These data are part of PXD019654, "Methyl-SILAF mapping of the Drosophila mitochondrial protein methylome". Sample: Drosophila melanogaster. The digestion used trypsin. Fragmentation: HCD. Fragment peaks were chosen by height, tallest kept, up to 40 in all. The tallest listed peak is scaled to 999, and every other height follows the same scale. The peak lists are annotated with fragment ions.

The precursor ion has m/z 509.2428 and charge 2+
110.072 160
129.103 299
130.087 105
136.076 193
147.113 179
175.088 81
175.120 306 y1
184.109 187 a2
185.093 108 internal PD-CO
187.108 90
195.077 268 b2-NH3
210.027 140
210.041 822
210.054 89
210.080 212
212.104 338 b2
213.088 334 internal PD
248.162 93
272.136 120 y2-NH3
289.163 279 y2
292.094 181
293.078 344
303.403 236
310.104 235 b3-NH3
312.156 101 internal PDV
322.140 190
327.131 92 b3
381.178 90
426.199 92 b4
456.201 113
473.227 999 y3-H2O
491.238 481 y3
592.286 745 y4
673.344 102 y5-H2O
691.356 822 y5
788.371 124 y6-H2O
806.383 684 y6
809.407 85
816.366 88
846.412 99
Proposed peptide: NPDVTW(ox)NR
Confidence in the match: very likely
Theoretical neutral mass: 1016.4676 Da
Precursor mass error: +3.4 ppm
Cleavages seen: 6 of 7
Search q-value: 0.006
Protein match: GEO09626p1 (ND-MLRQ, Q8SYJ2)
Position in protein: 40-47
Precursor neutral mass: 1016.471 Da
Order taken from the database: N1-P2